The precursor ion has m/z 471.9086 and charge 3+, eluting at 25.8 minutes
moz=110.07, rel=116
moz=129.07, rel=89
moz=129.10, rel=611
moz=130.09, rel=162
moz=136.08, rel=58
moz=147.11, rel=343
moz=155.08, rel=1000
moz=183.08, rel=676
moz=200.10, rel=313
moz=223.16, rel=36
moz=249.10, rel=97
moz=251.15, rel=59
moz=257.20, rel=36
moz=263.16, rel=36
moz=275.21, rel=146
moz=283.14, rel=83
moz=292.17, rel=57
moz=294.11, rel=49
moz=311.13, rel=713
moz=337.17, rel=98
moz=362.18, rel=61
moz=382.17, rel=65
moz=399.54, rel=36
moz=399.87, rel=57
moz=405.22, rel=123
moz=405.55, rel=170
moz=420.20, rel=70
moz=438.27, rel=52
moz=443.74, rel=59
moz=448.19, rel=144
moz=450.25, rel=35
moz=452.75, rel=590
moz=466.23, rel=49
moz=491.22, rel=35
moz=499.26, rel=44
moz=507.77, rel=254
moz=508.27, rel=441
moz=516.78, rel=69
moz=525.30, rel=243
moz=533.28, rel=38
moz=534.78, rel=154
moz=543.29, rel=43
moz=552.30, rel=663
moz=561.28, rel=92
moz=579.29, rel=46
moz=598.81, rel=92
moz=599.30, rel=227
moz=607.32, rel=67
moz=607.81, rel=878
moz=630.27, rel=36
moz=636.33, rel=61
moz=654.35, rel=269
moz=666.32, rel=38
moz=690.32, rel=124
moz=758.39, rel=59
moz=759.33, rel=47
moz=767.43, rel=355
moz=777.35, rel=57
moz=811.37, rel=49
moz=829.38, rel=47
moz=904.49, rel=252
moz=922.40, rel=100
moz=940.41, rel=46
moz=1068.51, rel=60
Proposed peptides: {"[Gln->pyro-Glu]-QAQAQHLESYKK": 0.99}
Theoretical neutral mass: 1412.7048 Da
Mass error: -0.6 ppm
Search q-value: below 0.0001
Organism: Mus musculus
Neutral mass: 1412.704 Da
Ions assigned:
mz,ion
110.07,H immonium
129.10,y1-H2O
130.09,y1-NH3
136.08,Y immonium
147.11,y1
155.08,a2
183.08,b2
200.10,int. AQ
223.16,int. HL-CO
251.15,int. HL
257.20,y2-H2O
263.16,y4++
275.21,y2
283.14,a3
292.17,int. YK
294.11,b3-NH3
311.13,b3
382.17,b4
438.27,y3
443.74,y7-H2O++
450.25,int. AQHL
452.75,y7++
466.23,precursor-NH3+++
507.77,y8-H2O++
508.27,y8-NH3++
516.78,y8++
525.30,y4
543.29,y9-H2O++
552.30,y9++
607.32,y10-H2O++
607.81,y10-NH3++
630.27,b6-NH3
636.33,y5-H2O
654.35,y5
767.43,y6
904.49,y7

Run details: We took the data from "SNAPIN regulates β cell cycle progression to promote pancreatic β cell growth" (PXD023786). This sample is of Mus musculus origin. The study asks how SNAPIN promotes pancreatic beta cell growth. Flag-tagged SNAPIN or an empty vector was expressed in mouse Min6 beta cells and immunoprecipitated with Flag beads in triplicate, and the bound proteins were identified by LC-MS/MS to find SNAPIN-interacting proteins. Conditions of this sample: strain: Min6; material: pancreatic beta cell line cells; treatment: anti-Flag pull-down; extract: Flag immunoprecipitation eluate. Digestion: trypsin. Acquired on Orbitrap Fusion Lumos with HCD.